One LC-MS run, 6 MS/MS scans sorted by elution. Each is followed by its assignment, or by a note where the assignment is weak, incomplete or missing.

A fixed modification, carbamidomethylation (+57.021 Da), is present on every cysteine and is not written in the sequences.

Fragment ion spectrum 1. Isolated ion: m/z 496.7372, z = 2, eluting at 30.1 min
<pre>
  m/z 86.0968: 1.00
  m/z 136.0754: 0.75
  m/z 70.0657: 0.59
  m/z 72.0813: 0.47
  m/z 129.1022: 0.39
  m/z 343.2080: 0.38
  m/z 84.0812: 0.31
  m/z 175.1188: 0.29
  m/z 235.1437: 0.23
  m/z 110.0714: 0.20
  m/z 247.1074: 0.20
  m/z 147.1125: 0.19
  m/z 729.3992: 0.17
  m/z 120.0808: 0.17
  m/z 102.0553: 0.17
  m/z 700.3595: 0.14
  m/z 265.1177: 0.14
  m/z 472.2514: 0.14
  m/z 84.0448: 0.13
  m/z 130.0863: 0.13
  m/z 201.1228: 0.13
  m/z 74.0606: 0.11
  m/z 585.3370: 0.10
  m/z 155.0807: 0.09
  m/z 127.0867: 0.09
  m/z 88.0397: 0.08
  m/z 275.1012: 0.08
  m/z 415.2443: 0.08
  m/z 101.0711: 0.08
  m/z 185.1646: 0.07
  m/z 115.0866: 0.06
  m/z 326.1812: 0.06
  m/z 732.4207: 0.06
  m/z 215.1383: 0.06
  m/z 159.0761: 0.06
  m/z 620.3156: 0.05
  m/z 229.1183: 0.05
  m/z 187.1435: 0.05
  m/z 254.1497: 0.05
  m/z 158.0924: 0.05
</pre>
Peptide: EYDLEPAR 0.99
Theoretical neutral mass: 991.4611 Da
Protein's organism: Phaeocystis antarctica
Observed mass: 991.460 Da
Order not fixed by the main ion series: E1-Y2, P6-A7
Annotated peaks:
<pre>
  m/z 86.0968: 1.00 (Imm-L/I)
  m/z 136.0754: 0.75 (Imm-Y)
  m/z 70.0657: 0.59 (Imm-P)
  m/z 72.0813: 0.47 (?)
  m/z 129.1022: 0.39 (?)
  m/z 343.2080: 0.38 (y3+)
  m/z 84.0812: 0.31 (?)
  m/z 175.1188: 0.29 (y1+)
  m/z 235.1437: 0.23 (?)
  m/z 110.0714: 0.20 (?)
  m/z 247.1074: 0.20 (?)
  m/z 147.1125: 0.19 (?)
  m/z 729.3992: 0.17 (?)
  m/z 120.0808: 0.17 (?)
  m/z 102.0553: 0.17 (a1+)
  m/z 700.3595: 0.14 (y6+)
  m/z 265.1177: 0.14 (a2+)
  m/z 472.2514: 0.14 (y4+)
  m/z 84.0448: 0.13 (Imm-E-H2O)
  m/z 130.0863: 0.13 (?)
  m/z 201.1228: 0.13 (int(DL-CO))
  m/z 74.0606: 0.11 (?)
  m/z 585.3370: 0.10 (y5+)
  m/z 155.0807: 0.09 (?)
  m/z 127.0867: 0.09 (?)
  m/z 88.0397: 0.08 (Imm-D)
  m/z 275.1012: 0.08 (b2-H2O+)
  m/z 415.2443: 0.08 (?)
  m/z 101.0711: 0.08 (?)
  m/z 185.1646: 0.07 (?)
  m/z 115.0866: 0.06 (?)
  m/z 326.1812: 0.06 (y3-NH3+)
  m/z 732.4207: 0.06 (?)
  m/z 215.1383: 0.06 (?)
  m/z 159.0761: 0.06 (?)
  m/z 620.3156: 0.05 (?)
  m/z 229.1183: 0.05 (int(DL))
  m/z 187.1435: 0.05 (?)
  m/z 254.1497: 0.05 (?)
  m/z 158.0924: 0.05 (y1-NH3+)
</pre>

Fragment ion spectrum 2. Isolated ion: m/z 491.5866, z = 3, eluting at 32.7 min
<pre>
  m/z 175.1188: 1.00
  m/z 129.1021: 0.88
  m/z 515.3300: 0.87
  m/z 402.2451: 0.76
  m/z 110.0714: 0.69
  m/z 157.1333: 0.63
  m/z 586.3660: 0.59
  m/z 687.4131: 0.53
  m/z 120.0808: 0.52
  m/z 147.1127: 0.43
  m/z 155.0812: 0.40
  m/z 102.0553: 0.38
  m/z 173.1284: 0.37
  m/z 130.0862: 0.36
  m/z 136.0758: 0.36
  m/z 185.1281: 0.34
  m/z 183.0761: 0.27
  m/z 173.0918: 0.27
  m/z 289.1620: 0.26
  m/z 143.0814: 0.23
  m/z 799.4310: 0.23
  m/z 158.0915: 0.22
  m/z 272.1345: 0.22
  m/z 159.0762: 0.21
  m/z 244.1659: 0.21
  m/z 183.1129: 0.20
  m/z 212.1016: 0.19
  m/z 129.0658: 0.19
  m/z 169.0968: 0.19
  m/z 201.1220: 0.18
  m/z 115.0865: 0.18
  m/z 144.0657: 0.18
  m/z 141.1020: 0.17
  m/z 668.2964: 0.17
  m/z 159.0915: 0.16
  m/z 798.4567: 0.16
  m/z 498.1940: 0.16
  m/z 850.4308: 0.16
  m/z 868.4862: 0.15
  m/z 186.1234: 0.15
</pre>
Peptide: EANNSAAQTALLNR 0.90
Theoretical neutral mass: 1471.7379 Da
Protein's organism: Phaeocystis antarctica
Observed mass: 1471.738 Da
Order not fixed by the main ion series: E1-Q8
Annotated peaks:
<pre>
  m/z 175.1188: 1.00 (y1+)
  m/z 129.1021: 0.88 (?)
  m/z 515.3300: 0.87 (y4+)
  m/z 402.2451: 0.76 (y3+)
  m/z 110.0714: 0.69 (?)
  m/z 157.1333: 0.63 (int(AL-CO))
  m/z 586.3660: 0.59 (y5+)
  m/z 687.4131: 0.53 (y6+)
  m/z 120.0808: 0.52 (?)
  m/z 147.1127: 0.43 (?)
  m/z 155.0812: 0.40 (?)
  m/z 102.0553: 0.38 (a1+)
  m/z 173.1284: 0.37 (?)
  m/z 130.0862: 0.36 (?)
  m/z 136.0758: 0.36 (?)
  m/z 185.1281: 0.34 (int(AL))
  m/z 183.0761: 0.27 (b2-H2O+)
  m/z 173.0918: 0.27 (a2+)
  m/z 289.1620: 0.26 (y2+)
  m/z 143.0814: 0.23 (int(AA))
  m/z 799.4310: 0.23 (?)
  m/z 158.0915: 0.22 (y1-NH3+)
  m/z 272.1345: 0.22 (y2-NH3+)
  m/z 159.0762: 0.21 (int(SA))
  m/z 244.1659: 0.21 (?)
  m/z 183.1129: 0.20 (?)
  m/z 212.1016: 0.19 (?)
  m/z 129.0658: 0.19 (?)
  m/z 169.0968: 0.19 (?)
  m/z 201.1220: 0.18 (?)
  m/z 115.0865: 0.18 (int(AA-CO))
  m/z 144.0657: 0.18 (?)
  m/z 141.1020: 0.17 (?)
  m/z 668.2964: 0.17 (?)
  m/z 159.0915: 0.16 (?)
  m/z 798.4567: 0.16 (?)
  m/z 498.1940: 0.16 (b5-H2O+)
  m/z 850.4308: 0.16 (?)
  m/z 868.4862: 0.15 (?)
  m/z 186.1234: 0.15 (?)
</pre>

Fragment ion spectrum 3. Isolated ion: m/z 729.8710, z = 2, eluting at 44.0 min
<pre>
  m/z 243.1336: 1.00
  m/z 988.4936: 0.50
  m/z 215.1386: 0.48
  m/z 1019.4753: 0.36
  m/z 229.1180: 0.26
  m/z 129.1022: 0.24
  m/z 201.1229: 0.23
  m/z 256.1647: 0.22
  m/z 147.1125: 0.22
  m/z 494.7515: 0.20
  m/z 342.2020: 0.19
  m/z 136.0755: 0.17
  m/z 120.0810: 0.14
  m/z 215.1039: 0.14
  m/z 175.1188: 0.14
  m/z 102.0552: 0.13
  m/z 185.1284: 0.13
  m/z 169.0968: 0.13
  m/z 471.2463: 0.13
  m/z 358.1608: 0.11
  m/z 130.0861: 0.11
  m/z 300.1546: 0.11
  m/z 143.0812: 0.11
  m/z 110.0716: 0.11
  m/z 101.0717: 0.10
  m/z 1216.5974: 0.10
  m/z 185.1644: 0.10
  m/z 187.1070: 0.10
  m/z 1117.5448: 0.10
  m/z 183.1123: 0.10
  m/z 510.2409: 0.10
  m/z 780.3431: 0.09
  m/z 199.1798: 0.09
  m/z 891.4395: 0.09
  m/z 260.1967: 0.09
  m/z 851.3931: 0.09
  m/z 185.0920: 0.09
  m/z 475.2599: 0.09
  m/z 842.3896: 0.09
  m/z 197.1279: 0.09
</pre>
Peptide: ELQAQAVTWQER 0.45
Observed mass: 1457.727 Da
Annotated peaks:
<pre>
  m/z 243.1336: 1.00 (b2+)
  m/z 988.4936: 0.50 (?)
  m/z 215.1386: 0.48 (a2+)
  m/z 1019.4753: 0.36 (?)
  m/z 229.1180: 0.26 (?)
  m/z 129.1022: 0.24 (?)
  m/z 201.1229: 0.23 (?)
  m/z 256.1647: 0.22 (?)
  m/z 147.1125: 0.22 (?)
  m/z 494.7515: 0.20 (?)
  m/z 342.2020: 0.19 (?)
  m/z 136.0755: 0.17 (?)
  m/z 120.0810: 0.14 (?)
  m/z 215.1039: 0.14 (?)
  m/z 175.1188: 0.14 (y1+)
  m/z 102.0552: 0.13 (a1+)
  m/z 185.1284: 0.13 (?)
  m/z 169.0968: 0.13 (?)
  m/z 471.2463: 0.13 (?)
  m/z 358.1608: 0.11 (?)
  m/z 130.0861: 0.11 (?)
  m/z 300.1546: 0.11 (?)
  m/z 143.0812: 0.11 (?)
  m/z 110.0716: 0.11 (?)
  m/z 101.0717: 0.10 (Imm-Q)
  m/z 1216.5974: 0.10 (y10+)
  m/z 185.1644: 0.10 (?)
  m/z 187.1070: 0.10 (?)
  m/z 1117.5448: 0.10 (?)
  m/z 183.1123: 0.10 (?)
  m/z 510.2409: 0.10 (?)
  m/z 780.3431: 0.09 (?)
  m/z 199.1798: 0.09 (?)
  m/z 891.4395: 0.09 (?)
  m/z 260.1967: 0.09 (?)
  m/z 851.3931: 0.09 (?)
  m/z 185.0920: 0.09 (?)
  m/z 475.2599: 0.09 (?)
  m/z 842.3896: 0.09 (?)
  m/z 197.1279: 0.09 (?)
</pre>

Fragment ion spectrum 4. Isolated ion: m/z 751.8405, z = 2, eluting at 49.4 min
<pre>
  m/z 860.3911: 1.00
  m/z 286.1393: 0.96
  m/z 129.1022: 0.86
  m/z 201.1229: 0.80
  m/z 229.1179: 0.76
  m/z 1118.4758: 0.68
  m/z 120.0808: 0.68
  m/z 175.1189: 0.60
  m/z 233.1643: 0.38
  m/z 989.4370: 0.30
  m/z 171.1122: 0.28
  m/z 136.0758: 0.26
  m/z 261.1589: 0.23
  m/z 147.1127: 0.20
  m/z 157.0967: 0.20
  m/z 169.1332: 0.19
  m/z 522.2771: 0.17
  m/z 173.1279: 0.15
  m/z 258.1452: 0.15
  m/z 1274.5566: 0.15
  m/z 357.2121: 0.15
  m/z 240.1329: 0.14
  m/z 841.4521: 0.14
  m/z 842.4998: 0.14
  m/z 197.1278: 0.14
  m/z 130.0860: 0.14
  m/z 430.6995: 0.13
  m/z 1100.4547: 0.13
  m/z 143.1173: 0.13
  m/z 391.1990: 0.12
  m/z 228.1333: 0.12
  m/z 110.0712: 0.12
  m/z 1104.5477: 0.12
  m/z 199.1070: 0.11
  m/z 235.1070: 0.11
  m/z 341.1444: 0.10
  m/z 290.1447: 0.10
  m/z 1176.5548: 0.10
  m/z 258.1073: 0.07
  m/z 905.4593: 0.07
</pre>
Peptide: DLGVEEPVNMEDR 0.99
Theoretical neutral mass: 1501.6719 Da
Protein's organism: Phaeocystis antarctica
Observed mass: 1501.666 Da
Order not fixed by the main ion series: D1-L2, P7-E11
Annotated peaks:
<pre>
  m/z 860.3911: 1.00 (y7+)
  m/z 286.1393: 0.96 (b3+)
  m/z 129.1022: 0.86 (int(GV-CO))
  m/z 201.1229: 0.80 (a2+)
  m/z 229.1179: 0.76 (b2+)
  m/z 1118.4758: 0.68 (y9+)
  m/z 120.0808: 0.68 (?)
  m/z 175.1189: 0.60 (y1+)
  m/z 233.1643: 0.38 (?)
  m/z 989.4370: 0.30 (y8+)
  m/z 171.1122: 0.28 (int(LG))
  m/z 136.0758: 0.26 (?)
  m/z 261.1589: 0.23 (?)
  m/z 147.1127: 0.20 (?)
  m/z 157.0967: 0.20 (int(GV))
  m/z 169.1332: 0.19 (int(PV-CO))
  m/z 522.2771: 0.17 (?)
  m/z 173.1279: 0.15 (?)
  m/z 258.1452: 0.15 (a3+)
  m/z 1274.5566: 0.15 (y11+)
  m/z 357.2121: 0.15 (?)
  m/z 240.1329: 0.14 (?)
  m/z 841.4521: 0.14 (?)
  m/z 842.4998: 0.14 (?)
  m/z 197.1278: 0.14 (int(PV))
  m/z 130.0860: 0.14 (?)
  m/z 430.6995: 0.13 (y7++)
  m/z 1100.4547: 0.13 (?)
  m/z 143.1173: 0.13 (int(LG-CO))
  m/z 391.1990: 0.12 (?)
  m/z 228.1333: 0.12 (?)
  m/z 110.0712: 0.12 (?)
  m/z 1104.5477: 0.12 (?)
  m/z 199.1070: 0.11 (?)
  m/z 235.1070: 0.11 (?)
  m/z 341.1444: 0.10 (?)
  m/z 290.1447: 0.10 (y2+)
  m/z 1176.5548: 0.10 (?)
  m/z 258.1073: 0.07 (?)
  m/z 905.4593: 0.07 (?)
</pre>

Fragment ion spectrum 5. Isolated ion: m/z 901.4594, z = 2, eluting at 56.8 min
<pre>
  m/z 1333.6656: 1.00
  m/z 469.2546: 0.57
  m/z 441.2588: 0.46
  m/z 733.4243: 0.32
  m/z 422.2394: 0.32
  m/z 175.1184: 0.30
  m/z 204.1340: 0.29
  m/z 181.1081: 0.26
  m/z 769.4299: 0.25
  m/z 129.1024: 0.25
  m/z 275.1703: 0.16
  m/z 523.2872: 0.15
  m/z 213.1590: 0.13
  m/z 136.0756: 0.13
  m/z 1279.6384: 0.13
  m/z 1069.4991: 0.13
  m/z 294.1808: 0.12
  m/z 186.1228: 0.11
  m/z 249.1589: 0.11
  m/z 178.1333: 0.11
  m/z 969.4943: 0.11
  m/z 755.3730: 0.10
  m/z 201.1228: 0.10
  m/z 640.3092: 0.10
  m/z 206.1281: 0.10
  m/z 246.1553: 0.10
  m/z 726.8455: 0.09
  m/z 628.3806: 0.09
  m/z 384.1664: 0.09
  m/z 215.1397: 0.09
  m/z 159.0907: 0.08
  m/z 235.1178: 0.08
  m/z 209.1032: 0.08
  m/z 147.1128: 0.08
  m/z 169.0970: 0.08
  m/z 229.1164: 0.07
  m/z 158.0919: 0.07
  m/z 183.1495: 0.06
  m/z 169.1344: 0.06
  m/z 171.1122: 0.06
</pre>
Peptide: LFAHPSEEGTPITFAGK 0.90
Theoretical neutral mass: 1800.9046 Da
Protein's organism: Phaeocystis antarctica
Observed mass: 1800.904 Da
Order not fixed by the main ion series: L1-H4, P5-T10, P11-I12
Annotated peaks:
<pre>
  m/z 1333.6656: 1.00 (y13+)
  m/z 469.2546: 0.57 (b4+)
  m/z 441.2588: 0.46 (a4+)
  m/z 733.4243: 0.32 (y7+)
  m/z 422.2394: 0.32 (y4+)
  m/z 175.1184: 0.30 (?)
  m/z 204.1340: 0.29 (y2+)
  m/z 181.1081: 0.26 (int(AH-CO))
  m/z 769.4299: 0.25 (?)
  m/z 129.1024: 0.25 (y1-H2O+)
  m/z 275.1703: 0.16 (y3+)
  m/z 523.2872: 0.15 (y5+)
  m/z 213.1590: 0.13 (?)
  m/z 136.0756: 0.13 (?)
  m/z 1279.6384: 0.13 (b12+)
  m/z 1069.4991: 0.13 (b10+)
  m/z 294.1808: 0.12 (?)
  m/z 186.1228: 0.11 (y2-H2O+)
  m/z 249.1589: 0.11 (?)
  m/z 178.1333: 0.11 (?)
  m/z 969.4943: 0.11 (?)
  m/z 755.3730: 0.10 (b14-H2O++)
  m/z 201.1228: 0.10 (?)
  m/z 640.3092: 0.10 (?)
  m/z 206.1281: 0.10 (?)
  m/z 246.1553: 0.10 (?)
  m/z 726.8455: 0.09 (?)
  m/z 628.3806: 0.09 (?)
  m/z 384.1664: 0.09 (?)
  m/z 215.1397: 0.09 (int(IT))
  m/z 159.0907: 0.08 (?)
  m/z 235.1178: 0.08 (int(HP))
  m/z 209.1032: 0.08 (int(AH))
  m/z 147.1128: 0.08 (y1+)
  m/z 169.0970: 0.08 (?)
  m/z 229.1164: 0.07 (?)
  m/z 158.0919: 0.07 (?)
  m/z 183.1495: 0.06 (?)
  m/z 169.1344: 0.06 (?)
  m/z 171.1122: 0.06 (?)
</pre>

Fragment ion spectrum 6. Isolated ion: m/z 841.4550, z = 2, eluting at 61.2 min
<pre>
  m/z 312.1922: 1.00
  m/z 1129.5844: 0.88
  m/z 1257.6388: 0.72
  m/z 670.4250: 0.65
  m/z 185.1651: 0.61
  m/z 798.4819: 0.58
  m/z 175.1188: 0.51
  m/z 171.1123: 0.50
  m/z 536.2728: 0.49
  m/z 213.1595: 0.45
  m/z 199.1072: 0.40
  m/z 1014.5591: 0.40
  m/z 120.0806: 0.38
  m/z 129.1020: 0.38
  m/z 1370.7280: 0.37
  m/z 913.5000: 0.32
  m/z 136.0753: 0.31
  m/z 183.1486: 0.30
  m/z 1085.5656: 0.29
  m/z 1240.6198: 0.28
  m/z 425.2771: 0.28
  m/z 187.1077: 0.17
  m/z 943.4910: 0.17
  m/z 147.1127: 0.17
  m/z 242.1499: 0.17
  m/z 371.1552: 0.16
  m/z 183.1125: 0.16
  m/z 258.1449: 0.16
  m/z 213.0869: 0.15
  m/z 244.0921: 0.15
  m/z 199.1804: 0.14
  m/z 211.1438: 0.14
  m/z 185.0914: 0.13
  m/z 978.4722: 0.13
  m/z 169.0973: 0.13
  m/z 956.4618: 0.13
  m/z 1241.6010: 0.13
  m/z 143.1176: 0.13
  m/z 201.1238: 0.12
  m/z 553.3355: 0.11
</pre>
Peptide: TPLLQDTDQPSIVVR 0.90
Theoretical neutral mass: 1680.9046 Da
Protein's organism: Phaeocystis antarctica
Observed mass: 1680.895 Da
Order not fixed by the main ion series: T1-P2, T7-D8, P10-V14
Annotated peaks:
<pre>
  m/z 312.1922: 1.00 (b3+)
  m/z 1129.5844: 0.88 (y10+)
  m/z 1257.6388: 0.72 (y11+)
  m/z 670.4250: 0.65 (y6+)
  m/z 185.1651: 0.61 (int(IV-CO))
  m/z 798.4819: 0.58 (y7+)
  m/z 175.1188: 0.51 (y1+)
  m/z 171.1123: 0.50 (a2+)
  m/z 536.2728: 0.49 (?)
  m/z 213.1595: 0.45 (int(IV))
  m/z 199.1072: 0.40 (b2+)
  m/z 1014.5591: 0.40 (y9+)
  m/z 120.0806: 0.38 (?)
  m/z 129.1020: 0.38 (?)
  m/z 1370.7280: 0.37 (y12+)
  m/z 913.5000: 0.32 (?)
  m/z 136.0753: 0.31 (?)
  m/z 183.1486: 0.30 (int(PL-CO))
  m/z 1085.5656: 0.29 (?)
  m/z 1240.6198: 0.28 (y11-NH3+)
  m/z 425.2771: 0.28 (b4+)
  m/z 187.1077: 0.17 (?)
  m/z 943.4910: 0.17 (?)
  m/z 147.1127: 0.17 (?)
  m/z 242.1499: 0.17 (int(LQ))
  m/z 371.1552: 0.16 (?)
  m/z 183.1125: 0.16 (int(SI-H2O))
  m/z 258.1449: 0.16 (?)
  m/z 213.0869: 0.15 (?)
  m/z 244.0921: 0.15 (int(QD))
  m/z 199.1804: 0.14 (?)
  m/z 211.1438: 0.14 (int(PL))
  m/z 185.0914: 0.13 (int(PS))
  m/z 978.4722: 0.13 (?)
  m/z 169.0973: 0.13 (?)
  m/z 956.4618: 0.13 (?)
  m/z 1241.6010: 0.13 (?)
  m/z 143.1176: 0.13 (?)
  m/z 201.1238: 0.12 (int(SI))
  m/z 553.3355: 0.11 (b5+)
</pre>

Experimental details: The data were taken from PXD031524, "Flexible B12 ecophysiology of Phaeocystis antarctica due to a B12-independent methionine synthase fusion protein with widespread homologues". The sample was taken from Phaeocystis antarctica. Proteins were cut into peptides with trypsin. Instrument: Q Exactive.